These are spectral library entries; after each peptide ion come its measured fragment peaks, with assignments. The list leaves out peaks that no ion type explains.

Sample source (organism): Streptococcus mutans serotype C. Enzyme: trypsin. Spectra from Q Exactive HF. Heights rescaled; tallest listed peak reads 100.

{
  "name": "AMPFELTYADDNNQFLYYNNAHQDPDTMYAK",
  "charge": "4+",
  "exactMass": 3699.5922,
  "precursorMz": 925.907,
  "moz": [261.157, 277.119, 300.138, 374.170, 381.210, 487.256, 512.255, 588.303, 613.303, 689.339, 751.365, 752.821, 825.378, 834.360, 915.888, 940.399, 972.437, 972.934, 1045.964, 1051.437, 1068.453, 1205.522, 1390.586, 1504.640, 1830.760],
  "intensity": [6, 7, 6, 100, 35, 43, 9, 21, 34, 16, 21, 21, 99, 34, 60, 22, 40, 54, 21, 7, 21, 31, 8, 11, 8],
  "ion": ["int(FL)", "int(FE)", "b3", "int(PFE)", "y3", "int(PFEL)", "y4", "int(PFELT)", "y5", "b6", "int(PFELTY)", "y13++", "y7", "y14++", "y15++", "y8", "y16++", "y16++ isotope", "y17++", "y9-NH3", "y9", "y10", "y12", "y13", "y15"]
}
Probability correct: 99%

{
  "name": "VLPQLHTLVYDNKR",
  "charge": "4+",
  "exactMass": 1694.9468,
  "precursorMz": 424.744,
  "moz": [136.075, 175.119, 185.165, 226.118, 251.150, 348.175, 417.258, 532.286, 695.345, 794.416, 907.497, 1008.532],
  "intensity": [45, 19, 100, 19, 14, 16, 23, 50, 88, 64, 17, 16],
  "ion": ["imm. Y", "y1", "a2", "int(PQ)", "int(LH)", "y5++", "y3", "y4", "y5", "y6", "y7", "y8"]
}
Probability correct: 99%